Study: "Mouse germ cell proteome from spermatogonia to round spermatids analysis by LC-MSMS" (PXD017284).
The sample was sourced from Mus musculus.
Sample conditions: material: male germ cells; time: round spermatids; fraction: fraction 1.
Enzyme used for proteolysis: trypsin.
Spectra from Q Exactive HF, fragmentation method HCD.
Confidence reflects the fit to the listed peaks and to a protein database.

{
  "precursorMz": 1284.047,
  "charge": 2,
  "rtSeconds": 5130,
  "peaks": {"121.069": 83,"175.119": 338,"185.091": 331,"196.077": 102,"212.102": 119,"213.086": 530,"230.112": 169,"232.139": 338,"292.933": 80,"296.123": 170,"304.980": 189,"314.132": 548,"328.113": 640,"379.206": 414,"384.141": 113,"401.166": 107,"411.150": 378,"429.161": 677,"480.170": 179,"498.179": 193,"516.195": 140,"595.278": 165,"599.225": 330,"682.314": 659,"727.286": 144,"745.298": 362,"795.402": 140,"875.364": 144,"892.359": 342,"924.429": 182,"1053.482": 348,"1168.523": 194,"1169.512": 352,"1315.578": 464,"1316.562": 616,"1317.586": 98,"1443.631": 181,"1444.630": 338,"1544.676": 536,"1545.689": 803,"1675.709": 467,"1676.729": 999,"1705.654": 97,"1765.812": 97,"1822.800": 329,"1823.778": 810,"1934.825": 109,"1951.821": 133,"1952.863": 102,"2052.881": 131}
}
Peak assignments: 175.119 [y(1) +R]; 232.139 [y(2) +G]; 379.206 [y(3) +F]; 595.278 [y(5) +SE]; 682.314 [y(6) +S]; 795.402 [y(7) +L]; 924.429 [y(8) +E]; 1053.482 [y(9) +E]; 1168.523 [y(10) +D]; 1315.578 [y(11) +F]; 1443.631 [y(12) +Q]; 1544.676 [y(13) +T]; 1675.709 [y(14) +M]; 1822.800 [y(15) +F]; 213.086 [b(2) +DP]; 328.113 [b(3) +D]; 429.161 [b(4) +T]; 516.195 [b(5) +S]; 745.298 [b(7) +TQ]; 892.359 [b(8) +F]; 1169.512 [y(20)-17^2]; 411.150 [b(4)-18]; 498.179 [b(5)-18]; 599.225 [b(6)-18]; 727.286 [b(7)-18]; 185.091 [a(2)]; 401.166 [a(4)]; 212.102 [internal-TQ-18]; 230.112 [internal-TQ]; 296.123 [internal-PDT-18]; 314.132 [internal-PDT]; 1545.689 [y(13) M+1]
Top hit: DPDTSTQFMTQFDEELSSEFGR - almost certain
Modified residues: none
Molecular formula: C109H159N27O43S
Calculated monoisotopic mass: 2566.0806 Da
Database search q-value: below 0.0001
Source protein: Phosphatidylethanolamine-binding protein 4 (Pebp4, Q9D9G2)
Residues: 210-231
Precursor neutral mass: 2566.079 Da
Order not fixed by the main ion series: D1-P2, T6-Q7, S18-E19